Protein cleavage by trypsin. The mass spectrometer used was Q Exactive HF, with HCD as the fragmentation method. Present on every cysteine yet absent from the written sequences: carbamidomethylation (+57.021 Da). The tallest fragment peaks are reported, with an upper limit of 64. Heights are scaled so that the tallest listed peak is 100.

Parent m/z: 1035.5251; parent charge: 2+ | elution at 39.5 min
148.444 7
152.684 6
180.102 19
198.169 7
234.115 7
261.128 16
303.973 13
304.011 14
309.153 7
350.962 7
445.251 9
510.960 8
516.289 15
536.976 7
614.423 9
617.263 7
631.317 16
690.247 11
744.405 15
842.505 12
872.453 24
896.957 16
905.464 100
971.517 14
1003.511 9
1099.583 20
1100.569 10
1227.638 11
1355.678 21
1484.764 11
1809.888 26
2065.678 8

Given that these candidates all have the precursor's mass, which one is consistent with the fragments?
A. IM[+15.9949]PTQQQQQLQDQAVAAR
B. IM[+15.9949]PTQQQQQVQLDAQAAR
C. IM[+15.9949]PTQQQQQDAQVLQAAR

The answer is B.

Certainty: almost certain
Fragment matches:
261.128 → b2
445.251 → y4
516.289 → y5
631.317 → y6
744.405 → y7
872.453 → y8
896.957 → y16-NH3++
905.464 → y16++
971.517 → y9
1099.583 → y10
1227.638 → y11
1355.678 → y12
1809.888 → y16